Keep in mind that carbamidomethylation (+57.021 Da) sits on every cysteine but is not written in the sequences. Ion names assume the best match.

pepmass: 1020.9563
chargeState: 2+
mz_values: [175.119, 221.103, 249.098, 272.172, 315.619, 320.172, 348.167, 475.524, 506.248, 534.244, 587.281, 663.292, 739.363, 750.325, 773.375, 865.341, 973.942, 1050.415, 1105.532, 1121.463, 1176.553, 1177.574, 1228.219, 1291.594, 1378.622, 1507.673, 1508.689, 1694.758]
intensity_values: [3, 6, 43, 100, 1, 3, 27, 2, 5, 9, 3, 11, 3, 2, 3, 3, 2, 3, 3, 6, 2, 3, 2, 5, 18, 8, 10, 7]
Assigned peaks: 175.12 -> y(1) +R; 272.17 -> y(2) +P; 587.28 -> y(5) +AED; 773.38 -> y(7) +SV; 1105.53 -> y(10) +NAF; 1176.55 -> y(11) +A; 1291.59 -> y(12) +D; 1378.62 -> y(13) +S; 1507.67 -> y(14) +E; 249.10 -> b(2) +[Gln->pyro-Glu]-QH; 348.17 -> b(3) +V; 534.24 -> b(4) +W; 663.29 -> b(5) +E; 750.33 -> b(6) +S; 865.34 -> b(7) +D; 1050.42 -> b(9) +AN; 1121.46 -> b(10) +A; 221.10 -> a(2); 320.17 -> a(3); 506.25 -> a(4); 1508.69 -> y(14) 13C
Best hit: [Gln->pyro-Glu]-QHVWESDANAFSVAEDPR
Probability: 99%
Modifications: cyclisation to pyroglutamate on the N-terminus
Chemical formula: C89H125N25O31
Precursor error: +0.3 ppm
Intensity explained: 93%
Bonds covered: 13 of 17
From protein: Endoplasmin (LOC113506484, A0A7E5WWA9)
Position in protein: 225-242

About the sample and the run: The study covers Spodoptera frugiperda and Trichoplusia ni. Digestion was done with trypsin. These are deconvoluted peaks, so an ion of higher charge, the precursor included, can appear at its 1+ m/z.